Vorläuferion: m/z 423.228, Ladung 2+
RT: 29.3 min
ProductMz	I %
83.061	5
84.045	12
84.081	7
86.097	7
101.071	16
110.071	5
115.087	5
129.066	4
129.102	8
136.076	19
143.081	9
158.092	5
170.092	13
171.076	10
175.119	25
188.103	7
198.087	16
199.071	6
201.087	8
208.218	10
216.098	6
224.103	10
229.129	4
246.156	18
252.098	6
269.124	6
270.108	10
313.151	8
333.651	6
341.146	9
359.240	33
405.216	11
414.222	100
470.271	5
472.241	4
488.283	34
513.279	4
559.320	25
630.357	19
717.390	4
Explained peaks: parent-H2O²⁺ (414.222) | y4 (488.283) | y3 (359.240) | y5 (559.320) | y1 (175.119) | y6 (630.357) | a1 (101.071) | b2-H2O (198.087) | immonium E-H2O (84.045) | b3-NH3 (270.108) | b4-NH3 (341.146) | int. AA (143.081) | int. AE (201.087) | immonium L/I (86.097) | a2 (188.103) | b2-NH3 (199.071) | b2 (216.098) | b3-H2O (269.124) | y4-H2O (470.271) | int. AA-CO (115.087) | y1-NH3 (158.092) | y7 (717.390)
Matches:
  QSAAEAIR (confidence 70%)
Observed mass: 844.441 Da

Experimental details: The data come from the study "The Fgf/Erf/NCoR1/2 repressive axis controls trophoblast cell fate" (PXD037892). This one is from Mus musculus. Sample details: strain: TSGFP trophoblast stem cell line; material: trophoblast stem cells; genotype: Tbl1x-3xFlag overexpression; treatment: PD0325901; dose: 3 µM; extract: anti-FLAG co-immunoprecipitation of nuclear extract, on-bead digest; method: Q Exactive HF. The sample was digested using trypsin. The peptide ions were fragmented by HCD.